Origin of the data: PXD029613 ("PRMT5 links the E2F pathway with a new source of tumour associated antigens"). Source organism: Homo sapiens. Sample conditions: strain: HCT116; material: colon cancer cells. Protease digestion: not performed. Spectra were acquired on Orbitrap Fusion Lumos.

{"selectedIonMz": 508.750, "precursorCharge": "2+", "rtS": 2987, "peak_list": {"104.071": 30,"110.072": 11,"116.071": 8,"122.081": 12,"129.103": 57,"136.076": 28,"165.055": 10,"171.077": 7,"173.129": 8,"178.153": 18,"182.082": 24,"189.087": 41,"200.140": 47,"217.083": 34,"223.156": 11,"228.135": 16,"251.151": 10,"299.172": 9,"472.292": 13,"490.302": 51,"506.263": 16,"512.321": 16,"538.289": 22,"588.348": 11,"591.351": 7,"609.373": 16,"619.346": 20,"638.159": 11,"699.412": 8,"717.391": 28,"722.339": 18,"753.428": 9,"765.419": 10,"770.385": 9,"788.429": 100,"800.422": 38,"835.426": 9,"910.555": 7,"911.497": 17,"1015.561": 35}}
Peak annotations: y1 +Y (182.082); y4 +KDI (538.289); y6 +YV (800.422); b2 +SE (217.083); b6 (722.339); b7 +I (835.426); y5-H2O (619.346); a2 (189.087); int. YVKD (506.263); imm. Y (136.076)
Assignment: SEYVKDIY, 98%
Modified residues: none; Calculated monoisotopic mass: 1015.4862 Da; Backbone bonds with an ion: 4 of 7; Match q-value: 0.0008; Protein: G2/mitotic-specific cyclin-B1 (CCNB1, P14635); Residues: 168-175; Residues the ladder does not order: S1-E2, Y3-V4, K5-D6
Probable second peptide in the scan: NLAENISRV (2+), giving b2 (228.135); b3 (299.172); y5 (588.348); y6 (717.391); y7 (788.429)